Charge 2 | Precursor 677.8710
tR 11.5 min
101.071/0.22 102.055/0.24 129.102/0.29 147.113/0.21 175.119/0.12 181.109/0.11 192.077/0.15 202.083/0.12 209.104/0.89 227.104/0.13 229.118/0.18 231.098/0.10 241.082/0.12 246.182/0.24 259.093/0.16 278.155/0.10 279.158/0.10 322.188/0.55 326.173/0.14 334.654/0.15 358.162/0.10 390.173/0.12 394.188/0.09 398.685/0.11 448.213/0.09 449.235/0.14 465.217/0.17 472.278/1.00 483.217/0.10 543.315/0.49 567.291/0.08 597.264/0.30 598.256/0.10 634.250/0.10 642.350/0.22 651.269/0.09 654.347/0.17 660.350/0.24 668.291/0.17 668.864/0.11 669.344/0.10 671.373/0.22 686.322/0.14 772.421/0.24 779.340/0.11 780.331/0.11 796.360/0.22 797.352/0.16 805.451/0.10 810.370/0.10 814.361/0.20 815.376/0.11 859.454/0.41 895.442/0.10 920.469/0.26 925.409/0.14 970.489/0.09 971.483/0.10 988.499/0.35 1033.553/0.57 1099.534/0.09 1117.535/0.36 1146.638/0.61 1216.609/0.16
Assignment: AHLLDEKVTSNK
Reliability: very high, 99%
Modifications: none; Molecular formula: C58H99N17O20; Calculated mass: 1353.7252 Da; Bonds covered: 6 of 11; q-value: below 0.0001; Neutral mass: 1353.727 Da; Stretches of unproven order: D5-V8, T9-N11
Explained peaks: 147.11 (y1), 449.24 (y4), 920.47 (y8), 1033.55 (y9), 1146.64 (y10), 642.35 (y11^2+), 209.10 (b2), 322.19 (b3), 129.10 (y1-H2O), 181.11 (a2), 668.86 (parent-H2O^2+), 358.16 (LDE internal), 102.06 (immonium E)

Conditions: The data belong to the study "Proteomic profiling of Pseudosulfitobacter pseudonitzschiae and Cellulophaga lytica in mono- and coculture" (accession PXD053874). Organisms in this study: Cellulophaga lytica and Pseudosulfitobacter pseudonitzschiae. Recorded for this sample: material: cells from agar colonies; medium: RMAR agar (1.2% agar). Digestion: trypsin. The measurements used Orbitrap Exploris 480 as the mass spectrometer and HCD for fragmentation.